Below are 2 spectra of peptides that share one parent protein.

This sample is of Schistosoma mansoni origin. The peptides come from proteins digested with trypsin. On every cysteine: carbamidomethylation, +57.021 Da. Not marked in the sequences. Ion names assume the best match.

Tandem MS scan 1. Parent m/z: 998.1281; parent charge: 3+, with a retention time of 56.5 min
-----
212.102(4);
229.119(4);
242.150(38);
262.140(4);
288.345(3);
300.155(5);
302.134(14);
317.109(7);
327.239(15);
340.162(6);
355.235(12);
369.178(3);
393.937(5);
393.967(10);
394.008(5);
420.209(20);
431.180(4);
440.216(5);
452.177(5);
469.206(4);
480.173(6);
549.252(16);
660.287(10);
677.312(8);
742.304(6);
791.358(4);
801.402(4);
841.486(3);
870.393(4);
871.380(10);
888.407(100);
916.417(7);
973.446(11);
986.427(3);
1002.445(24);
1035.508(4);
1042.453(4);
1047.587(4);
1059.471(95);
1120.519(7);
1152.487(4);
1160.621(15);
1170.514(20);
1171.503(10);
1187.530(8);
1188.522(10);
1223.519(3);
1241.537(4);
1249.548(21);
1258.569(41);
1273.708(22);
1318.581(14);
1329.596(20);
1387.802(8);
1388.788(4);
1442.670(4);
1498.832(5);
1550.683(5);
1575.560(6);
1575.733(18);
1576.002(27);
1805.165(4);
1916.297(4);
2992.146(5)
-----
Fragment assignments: y(2) (262.140); y(4) (420.209); y(5) (549.252); y(6) (677.312); y(7) (791.358); y(8) (888.407); y(9) (1002.445); y(10) (1059.471); y(11) (1187.530); y(12) (1258.569); y(13) (1329.596); b(3) (242.150); b(4) (355.235); b(8) (801.402); b(9) (916.417); b(10) (973.446); b(11) (1120.519); b(12) (1249.548); b(15) (1550.683); y(6)-NH3 (660.287); y(8)-H2O (870.393); y(8)-NH3 (871.380); y(10)-NH3 (1042.453); y(11)-NH3 (1170.514); y(12)-NH3 (1241.537); y(22)-NH3^2 (1152.487); b(13)-H2O (1318.581); a(4) (327.239); int. NP (212.102); int. DL (229.119); int. DLA (300.155); int. SVD (302.134); int. PNQ (340.162); int. ESVD (431.180); int. PNQE (469.206)
Interpretation: VAAISETEDGFESVDLAAQGNPNQEGTDK
Certainty: 99%
Other possibilities: -
Likely interfering peptide: DSNYQLLNSVQQSLEKK/2 at m/z 997.52, with b(3) (317.109); b(4) (480.173); y(10) (1160.621); y(11) (1273.708)

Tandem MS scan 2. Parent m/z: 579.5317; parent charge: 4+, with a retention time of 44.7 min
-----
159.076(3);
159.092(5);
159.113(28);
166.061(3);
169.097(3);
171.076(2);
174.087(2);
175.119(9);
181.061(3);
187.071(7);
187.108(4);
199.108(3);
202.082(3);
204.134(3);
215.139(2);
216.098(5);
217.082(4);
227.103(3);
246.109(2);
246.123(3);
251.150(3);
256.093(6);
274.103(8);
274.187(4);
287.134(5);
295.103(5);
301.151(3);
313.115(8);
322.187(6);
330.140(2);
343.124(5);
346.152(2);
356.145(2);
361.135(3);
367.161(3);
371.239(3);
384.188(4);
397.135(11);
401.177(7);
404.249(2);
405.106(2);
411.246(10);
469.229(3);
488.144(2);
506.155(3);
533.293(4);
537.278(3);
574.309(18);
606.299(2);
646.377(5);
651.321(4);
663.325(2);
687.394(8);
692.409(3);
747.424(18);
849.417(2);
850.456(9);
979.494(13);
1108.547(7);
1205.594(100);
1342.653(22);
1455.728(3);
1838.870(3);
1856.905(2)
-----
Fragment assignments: y(1) (175.119); y(2) (274.187); y(3) (411.246); y(4) (574.309); y(5) (687.394); y(6) (850.456); y(7) (979.494); y(8) (1108.547); y(9) (1205.594); y(10) (1342.653); y(11) (1455.728); b(3) (274.103); b(4) (361.135); y(15)-NH3 (1838.870); b(3)-H2O (256.093); b(4)-H2O (343.124); a(3) (246.109); int. GE-CO (159.076); int. SV-CO (159.113); int. SV-H2O (169.097); int. NS-CO (174.087); int. GE (187.071); int. SV (187.108); int. PE-CO (199.108); int. NS (202.082); int. SQ (216.098); int. ES (217.082); int. PE (227.103); int. IH (251.150); int. SQA (287.134); int. SVN (301.151); int. AIH (322.187); int. NSQ (330.140); int. PEE (356.145); int. NSQA (401.177)
Interpretation: SGESVNSQAIHPEEYLYHVR
Certainty: 99%
Other possibilities: -

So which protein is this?
Putative p30 dbc protein (A0A3Q0KUN0).

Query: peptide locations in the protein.
VAAISETEDGFESVDLAAQGNPNQEGTDK (509-537), SGESVNSQAIHPEEYLYHVR (867-886).

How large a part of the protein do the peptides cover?
49/1107 residues (4%).